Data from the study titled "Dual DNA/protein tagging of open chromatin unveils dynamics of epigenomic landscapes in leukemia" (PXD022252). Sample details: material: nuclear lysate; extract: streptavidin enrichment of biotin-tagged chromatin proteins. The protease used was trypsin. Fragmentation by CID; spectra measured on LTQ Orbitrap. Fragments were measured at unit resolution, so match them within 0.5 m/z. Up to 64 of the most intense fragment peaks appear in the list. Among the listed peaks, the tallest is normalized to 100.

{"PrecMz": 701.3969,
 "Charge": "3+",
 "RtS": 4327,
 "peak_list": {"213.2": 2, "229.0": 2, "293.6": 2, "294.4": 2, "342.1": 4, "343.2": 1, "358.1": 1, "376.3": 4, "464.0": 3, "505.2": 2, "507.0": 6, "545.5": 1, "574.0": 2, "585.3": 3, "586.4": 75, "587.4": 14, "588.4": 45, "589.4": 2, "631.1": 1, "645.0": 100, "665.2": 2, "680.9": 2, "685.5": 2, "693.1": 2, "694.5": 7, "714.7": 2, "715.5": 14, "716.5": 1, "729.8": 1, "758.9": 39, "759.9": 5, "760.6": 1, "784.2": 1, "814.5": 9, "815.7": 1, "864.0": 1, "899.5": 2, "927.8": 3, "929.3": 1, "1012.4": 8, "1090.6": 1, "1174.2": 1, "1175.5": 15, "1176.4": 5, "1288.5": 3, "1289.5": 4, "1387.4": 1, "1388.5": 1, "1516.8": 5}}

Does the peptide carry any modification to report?
Reportable modification: yes; a TMT 6/10/11-plex tag on the N-terminus and a TMT 6/10/11-plex tag on K14.

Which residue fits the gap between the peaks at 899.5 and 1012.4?
That is a gap of 112.9, so it matches leucine or isoleucine (L/I) (residue mass 113.1).

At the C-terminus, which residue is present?
K, that is, lysine.

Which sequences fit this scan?
[+229.1629]-EVDPNDLYIVEPLK[+229.1629], very high

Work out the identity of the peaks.
293.6: y3 2+
376.3: y1
507.0: b7 2+
586.4: y3
587.4: y3 M+1
588.4: b8 2+
645.0: b9 2+
685.5: b10-H2O 2+
694.5: b10 2+
715.5: y4
716.5: y4 M+1
758.9: b11 2+
814.5: y5
899.5: b6
927.8: y6
1012.4: b7
1175.5: b8
1176.4: b8 M+1
1288.5: b9
1516.8: b11

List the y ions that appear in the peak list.
y1, y3, y4, y5 and y6.